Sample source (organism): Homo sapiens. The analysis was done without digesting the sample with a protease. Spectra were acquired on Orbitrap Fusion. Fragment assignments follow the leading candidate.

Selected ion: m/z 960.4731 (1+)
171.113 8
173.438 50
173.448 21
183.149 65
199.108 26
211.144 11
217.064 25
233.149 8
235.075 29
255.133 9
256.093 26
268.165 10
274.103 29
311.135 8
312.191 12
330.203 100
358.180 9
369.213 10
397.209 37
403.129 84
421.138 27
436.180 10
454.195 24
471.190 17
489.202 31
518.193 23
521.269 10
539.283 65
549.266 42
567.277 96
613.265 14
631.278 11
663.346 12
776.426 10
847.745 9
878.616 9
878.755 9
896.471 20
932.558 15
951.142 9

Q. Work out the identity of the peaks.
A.
  233.149 y_2 +TI
  330.203 y_3 +P
  274.103 b_3 +GES
  421.138 b_4 +M(+15.99)
  518.193 b_5 +P
  631.278 b_6 +I
  312.191 y_3-H2O
  403.129 b_4-H2O
  454.195 b_5-CH4SO
  567.277 b_6-CH4SO
  613.265 b_6-H2O
  896.471 p-CH4SO
  358.180 internal M(+15.99)PI

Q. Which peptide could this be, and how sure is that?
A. {"GESM(+15.99)PIPTI": "high"}